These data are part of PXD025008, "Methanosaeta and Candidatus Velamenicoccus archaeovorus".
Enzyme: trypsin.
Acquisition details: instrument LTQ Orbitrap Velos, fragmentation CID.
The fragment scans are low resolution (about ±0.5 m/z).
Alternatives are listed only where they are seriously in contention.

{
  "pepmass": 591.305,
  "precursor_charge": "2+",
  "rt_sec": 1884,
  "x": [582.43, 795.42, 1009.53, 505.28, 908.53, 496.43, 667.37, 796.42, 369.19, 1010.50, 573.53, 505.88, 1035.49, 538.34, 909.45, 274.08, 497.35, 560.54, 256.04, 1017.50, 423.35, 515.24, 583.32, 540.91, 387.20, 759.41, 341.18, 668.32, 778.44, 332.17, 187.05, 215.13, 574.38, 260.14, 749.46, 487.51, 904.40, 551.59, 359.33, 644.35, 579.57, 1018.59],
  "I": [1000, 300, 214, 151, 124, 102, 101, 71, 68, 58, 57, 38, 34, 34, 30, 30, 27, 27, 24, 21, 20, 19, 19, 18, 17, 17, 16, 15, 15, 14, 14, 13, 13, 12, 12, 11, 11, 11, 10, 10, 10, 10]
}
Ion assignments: 423.35 is y3+; 538.34 is y4+; 667.37 is y5+; 795.42 is y6+; 908.53 is y7+; 1009.53 is y8+; 505.28 is y8++; 274.08 is b3+; 644.35 is b6+; 759.41 is b7+; 1035.49 is b9+; 496.43 is y8-H2O++; 256.04 is b3-H2O+; 369.19 is b4-H2O+; 1017.50 is b9-H2O+; 582.43 is parent-H2O++; 668.32 is y5+ isotope; 796.42 is y6+ isotope; 909.45 is y7+ isotope; 1010.50 is y8+ isotope; 1018.59 is b9-H2O+ isotope
Shortlist: {"TATIQEDYIK": 0.99}
Molecular formula: C52H84N12O19
Calculated monoisotopic mass: 1180.5976 Da
Intensity explained: 86%
Bonds covered: 7 of 9
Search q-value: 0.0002
Observed mass: 1180.595 Da
Residues whose order the peaks leave open: T1-A2, Y8-I9